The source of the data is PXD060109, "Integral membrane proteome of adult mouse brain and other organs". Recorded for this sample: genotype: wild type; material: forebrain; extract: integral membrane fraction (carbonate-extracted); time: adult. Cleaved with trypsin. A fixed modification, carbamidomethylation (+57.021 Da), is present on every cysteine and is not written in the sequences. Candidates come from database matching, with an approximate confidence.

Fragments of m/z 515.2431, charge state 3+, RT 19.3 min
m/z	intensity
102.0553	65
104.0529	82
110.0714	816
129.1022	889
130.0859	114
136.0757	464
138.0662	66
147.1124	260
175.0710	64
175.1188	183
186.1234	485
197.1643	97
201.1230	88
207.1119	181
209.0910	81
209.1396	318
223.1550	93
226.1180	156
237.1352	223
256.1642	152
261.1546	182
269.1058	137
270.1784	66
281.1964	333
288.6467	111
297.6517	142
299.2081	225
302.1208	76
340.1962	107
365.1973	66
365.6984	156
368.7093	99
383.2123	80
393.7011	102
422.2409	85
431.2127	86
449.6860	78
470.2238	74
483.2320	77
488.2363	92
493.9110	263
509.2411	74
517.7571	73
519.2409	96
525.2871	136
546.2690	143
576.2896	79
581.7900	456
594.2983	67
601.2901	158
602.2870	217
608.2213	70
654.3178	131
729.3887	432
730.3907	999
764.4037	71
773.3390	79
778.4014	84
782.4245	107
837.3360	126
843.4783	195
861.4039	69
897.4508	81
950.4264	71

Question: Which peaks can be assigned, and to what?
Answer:
129.10  y1-H2O
110.07  imm H
209.14  a2
493.91  p-CH4SO+++
147.11  y1
237.14  b2
261.15  y2
297.65  b5++
837.34  y7
130.09  y1-NH3
288.65  b5-H2O++
519.24  y4
431.21  b8-NH3++
104.05  imm M
576.29  b5-H2O
773.34  y7-CH4SO
509.24  p-H2O+++
764.40  b7
950.43  y8
594.30  b5
102.06  imm E

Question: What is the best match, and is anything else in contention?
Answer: HVNKDLGNM[Oxidation]EENK (0.99)